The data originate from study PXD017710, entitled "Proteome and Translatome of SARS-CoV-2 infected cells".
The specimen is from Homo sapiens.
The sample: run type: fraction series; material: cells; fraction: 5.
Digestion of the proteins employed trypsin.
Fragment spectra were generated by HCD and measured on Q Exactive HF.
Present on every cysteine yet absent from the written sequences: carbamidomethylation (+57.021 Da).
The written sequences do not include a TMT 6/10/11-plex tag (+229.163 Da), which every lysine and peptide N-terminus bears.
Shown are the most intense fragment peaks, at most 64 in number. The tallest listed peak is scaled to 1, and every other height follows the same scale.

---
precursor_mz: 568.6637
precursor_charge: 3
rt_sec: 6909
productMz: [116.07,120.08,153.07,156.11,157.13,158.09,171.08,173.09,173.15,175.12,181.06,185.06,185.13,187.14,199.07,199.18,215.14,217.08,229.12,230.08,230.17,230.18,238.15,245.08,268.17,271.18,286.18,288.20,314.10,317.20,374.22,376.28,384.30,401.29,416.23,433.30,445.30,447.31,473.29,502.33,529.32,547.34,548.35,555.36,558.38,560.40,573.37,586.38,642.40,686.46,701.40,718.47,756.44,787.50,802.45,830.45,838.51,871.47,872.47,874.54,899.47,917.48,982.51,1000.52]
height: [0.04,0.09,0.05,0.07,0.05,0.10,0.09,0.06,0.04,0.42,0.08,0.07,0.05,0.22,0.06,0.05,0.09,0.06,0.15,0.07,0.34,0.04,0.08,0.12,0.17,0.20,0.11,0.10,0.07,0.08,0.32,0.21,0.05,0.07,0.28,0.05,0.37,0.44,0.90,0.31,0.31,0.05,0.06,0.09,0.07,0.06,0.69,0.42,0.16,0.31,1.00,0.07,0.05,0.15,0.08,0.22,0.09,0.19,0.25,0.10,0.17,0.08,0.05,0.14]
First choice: SGVLDESTIATILR - confident, 99%
Formula: C71[13C]4H131N18[15N]O25; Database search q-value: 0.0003; From protein: Serine/threonine-protein kinase OSR1 (OXSR1, O95747); Residues: 115-128; Precursor neutral mass: 1702.969 Da; Stretches of unproven order: none
Assignments:
mz,ion
157.13,int. IA-CO
158.09,y1-NH3+
173.09,int. AT
175.12,y1+
185.13,int. IA
187.14,int. TI-CO
199.07,int. ES-H2O
215.14,int. TI
217.08,int. ES
229.12,int. LD
230.17,intact tag
245.08,int. DE
268.17,int. TIA-H2O
271.18,y2-NH3+
286.18,int. TIA
288.20,y2+
317.20,b1+
374.22,b2+
401.29,y3+
445.30,a3+
473.29,b3+
502.33,y4+
555.36,y5-H2O+
558.38,a4+
573.37,y5+
586.38,b4+
686.46,y6+
701.40,b5+
787.50,y7+
802.45,a6+
830.45,b6+
874.54,y8+
899.47,b7-H2O+
917.48,b7+
1000.52,b8-H2O+